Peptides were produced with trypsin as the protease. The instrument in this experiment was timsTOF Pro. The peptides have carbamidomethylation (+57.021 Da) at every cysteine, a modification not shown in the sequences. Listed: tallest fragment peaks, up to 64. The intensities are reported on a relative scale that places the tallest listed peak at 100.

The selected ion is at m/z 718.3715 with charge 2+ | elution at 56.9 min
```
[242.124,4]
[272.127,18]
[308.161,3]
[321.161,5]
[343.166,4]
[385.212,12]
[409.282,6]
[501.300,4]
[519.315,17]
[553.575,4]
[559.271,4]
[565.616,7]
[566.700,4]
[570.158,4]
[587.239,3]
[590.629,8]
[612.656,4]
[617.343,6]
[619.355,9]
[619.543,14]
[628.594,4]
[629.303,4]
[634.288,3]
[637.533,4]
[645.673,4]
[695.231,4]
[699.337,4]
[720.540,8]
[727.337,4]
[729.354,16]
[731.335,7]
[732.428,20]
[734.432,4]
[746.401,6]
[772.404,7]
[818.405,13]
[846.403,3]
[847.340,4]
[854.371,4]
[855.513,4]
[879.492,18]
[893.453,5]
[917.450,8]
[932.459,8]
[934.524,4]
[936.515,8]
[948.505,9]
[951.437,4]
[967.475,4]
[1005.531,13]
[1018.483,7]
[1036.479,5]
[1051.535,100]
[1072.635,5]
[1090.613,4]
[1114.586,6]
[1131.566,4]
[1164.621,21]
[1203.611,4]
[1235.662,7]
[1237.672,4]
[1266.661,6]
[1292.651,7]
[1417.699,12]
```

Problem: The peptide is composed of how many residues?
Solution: The peptide has 14 residues.

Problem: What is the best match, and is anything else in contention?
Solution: AEALN[Deamidated]GFNVTIASK, 0.99

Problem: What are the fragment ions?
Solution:
272.13,b3
385.21,b4
501.30,y5-H2O
519.32,y5
732.43,y7
879.49,y8
917.45,b9
936.52,y9
1018.48,b10
1051.54,y10
1131.57,b11
1164.62,y11
1235.66,y12

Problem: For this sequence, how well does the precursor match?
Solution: With a calculated m/z of 718.3750, the error comes to -4.9 ppm.

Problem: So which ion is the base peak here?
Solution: You are looking at y10 at m/z 1051.535, which corresponds to the last 10 residues (NGFNVTIASK), charge 1+.

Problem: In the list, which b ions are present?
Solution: b3, b4, b9, b10 and b11.

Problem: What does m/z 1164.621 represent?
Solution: The ion y11 accounts for m/z 1164.621: the last 11 residues (LNGFNVTIASK), charge 1+.